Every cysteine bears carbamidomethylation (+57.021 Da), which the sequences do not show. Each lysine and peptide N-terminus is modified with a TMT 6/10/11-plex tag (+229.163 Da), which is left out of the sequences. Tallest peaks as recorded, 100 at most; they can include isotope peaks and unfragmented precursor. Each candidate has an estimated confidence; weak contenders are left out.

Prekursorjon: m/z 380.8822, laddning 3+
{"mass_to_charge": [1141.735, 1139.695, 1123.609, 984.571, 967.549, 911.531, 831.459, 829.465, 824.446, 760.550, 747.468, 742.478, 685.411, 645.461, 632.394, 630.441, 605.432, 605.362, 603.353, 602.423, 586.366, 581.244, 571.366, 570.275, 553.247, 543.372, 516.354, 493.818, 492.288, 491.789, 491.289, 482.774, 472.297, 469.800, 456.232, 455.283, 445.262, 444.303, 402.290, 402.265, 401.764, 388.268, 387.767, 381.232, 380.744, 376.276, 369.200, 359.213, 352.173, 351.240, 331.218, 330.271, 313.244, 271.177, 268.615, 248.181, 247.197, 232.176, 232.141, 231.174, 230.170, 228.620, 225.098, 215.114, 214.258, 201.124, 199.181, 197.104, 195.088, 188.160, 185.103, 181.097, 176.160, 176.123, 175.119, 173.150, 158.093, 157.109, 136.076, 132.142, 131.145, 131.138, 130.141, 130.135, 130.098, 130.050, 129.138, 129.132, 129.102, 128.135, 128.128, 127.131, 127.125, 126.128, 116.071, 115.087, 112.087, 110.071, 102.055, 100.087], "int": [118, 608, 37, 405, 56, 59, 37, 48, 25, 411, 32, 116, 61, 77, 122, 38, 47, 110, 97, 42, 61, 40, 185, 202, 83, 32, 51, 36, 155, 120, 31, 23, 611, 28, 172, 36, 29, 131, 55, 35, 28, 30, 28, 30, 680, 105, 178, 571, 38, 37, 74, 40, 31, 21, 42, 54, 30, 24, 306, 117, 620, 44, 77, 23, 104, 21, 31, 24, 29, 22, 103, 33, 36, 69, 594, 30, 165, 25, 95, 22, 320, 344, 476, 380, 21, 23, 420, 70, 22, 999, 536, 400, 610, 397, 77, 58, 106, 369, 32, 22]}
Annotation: y1 at 175.119, y2 at 232.141, y3 at 369.200, y3^2 at 185.103, y4 at 456.232, y4^2 at 228.620, y5 at 570.275, b1 at 359.213, b2 at 472.297, b3 at 571.366, b4 at 685.411, y1-H2O at 157.109, y1-NH3 at 158.093, y2-NH3 at 215.114, y3-NH3 at 352.173, y5-NH3 at 553.247, a1 at 331.218, a2 at 444.303, a3 at 543.372, int. HG at 195.088, int. SH-CO at 197.104, int. SH at 225.098, Imm-E at 102.055, Imm-H at 110.071, Imm-R-NH3 at 112.087, tag ion at 230.170, tag reporter at 126.128, tag reporter at 127.125, tag reporter at 127.131, tag reporter at 128.128, tag reporter at 128.135, tag reporter at 129.132, tag reporter at 129.138, tag reporter at 130.135, tag reporter at 130.141, tag reporter at 131.138, tag reporter at 131.145, tag reporter+i at 132.142, y1+i at 176.123, tag ion+i at 231.174, tag ion+2i at 232.176
ID: ELVNSHGR
Probability: 99%
Mods: only the fixed ones; Chemical formula: C45[13C]4H82N15[15N]O15; Calculated monoisotopic mass: 1139.6250 Da; Precursor error: -0.2 ppm; Explained intensity: 67%; Bonds covered: 7 of 7; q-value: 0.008

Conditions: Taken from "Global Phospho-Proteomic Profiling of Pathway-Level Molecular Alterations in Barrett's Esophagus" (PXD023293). Origin (species): Homo sapiens. Sample conditions: material: esophageal biopsy; multiplexed: Barrett's esophagus, paired adjacent normal and non-Barrett's control biopsies. The protease used was trypsin. MS/MS acquired on Q Exactive HF-X. Charge deconvolution was applied to those fragments whose charge was readable.